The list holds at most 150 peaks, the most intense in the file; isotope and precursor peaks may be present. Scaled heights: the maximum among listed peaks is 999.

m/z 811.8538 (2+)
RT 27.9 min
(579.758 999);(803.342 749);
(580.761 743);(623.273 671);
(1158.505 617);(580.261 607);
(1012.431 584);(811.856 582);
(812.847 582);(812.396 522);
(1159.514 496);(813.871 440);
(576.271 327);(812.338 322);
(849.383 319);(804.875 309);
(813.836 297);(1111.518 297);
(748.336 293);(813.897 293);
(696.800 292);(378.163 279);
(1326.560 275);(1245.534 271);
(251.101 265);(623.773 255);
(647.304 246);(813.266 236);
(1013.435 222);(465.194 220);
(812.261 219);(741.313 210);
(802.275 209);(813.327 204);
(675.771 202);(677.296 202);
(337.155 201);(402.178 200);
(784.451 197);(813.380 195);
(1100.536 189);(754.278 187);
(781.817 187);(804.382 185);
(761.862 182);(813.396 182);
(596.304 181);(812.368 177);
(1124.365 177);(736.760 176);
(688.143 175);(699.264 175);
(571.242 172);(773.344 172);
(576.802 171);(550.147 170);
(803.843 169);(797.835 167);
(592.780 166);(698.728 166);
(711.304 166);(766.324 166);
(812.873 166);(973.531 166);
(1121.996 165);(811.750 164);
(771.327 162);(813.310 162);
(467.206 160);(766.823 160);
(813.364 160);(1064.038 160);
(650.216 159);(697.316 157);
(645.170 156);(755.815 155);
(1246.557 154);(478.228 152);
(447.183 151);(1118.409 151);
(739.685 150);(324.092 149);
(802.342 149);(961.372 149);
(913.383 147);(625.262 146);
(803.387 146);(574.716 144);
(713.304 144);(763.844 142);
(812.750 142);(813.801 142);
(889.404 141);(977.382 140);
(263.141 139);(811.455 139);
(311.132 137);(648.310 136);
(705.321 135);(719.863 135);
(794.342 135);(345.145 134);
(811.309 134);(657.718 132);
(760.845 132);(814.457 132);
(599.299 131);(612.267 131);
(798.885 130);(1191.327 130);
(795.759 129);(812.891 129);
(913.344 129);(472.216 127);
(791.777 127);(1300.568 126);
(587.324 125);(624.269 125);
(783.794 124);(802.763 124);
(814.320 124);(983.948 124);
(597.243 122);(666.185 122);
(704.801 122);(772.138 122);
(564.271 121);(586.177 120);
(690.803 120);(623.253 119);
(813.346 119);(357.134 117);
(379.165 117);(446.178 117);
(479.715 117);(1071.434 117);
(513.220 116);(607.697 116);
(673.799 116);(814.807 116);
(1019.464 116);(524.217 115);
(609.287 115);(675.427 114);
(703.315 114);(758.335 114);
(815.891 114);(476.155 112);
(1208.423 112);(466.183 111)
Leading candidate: DVYSPGDNQAQDWK
How sure: leaning
Matched peaks: {"357.134": "internal SPGD", "378.163": "b3", "379.165": "b3 M+1", "447.183": "b4-H2O", "465.194": "b4", "571.242": "y10-NH3++", "576.271": "y4", "579.758": "y10++", "580.261": "y10++ M+1", "580.761": "y10++ M+2", "623.273": "y11++", "623.773": "y11++ M+1", "624.269": "y11++ M+2", "647.304": "y5", "648.310": "y5 M+1", "704.801": "y12++", "758.335": "y6-NH3", "803.342": "parent-NH3++", "803.843": "parent-NH3++ M+1", "889.404": "y7", "1158.505": "y10", "1159.514": "y10 M+1", "1245.534": "y11"}

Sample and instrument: Conditions of this sample: organism: Macaca fascicularis; material: sperm. The protease here was trypsin. Data acquired on timsTOF Pro.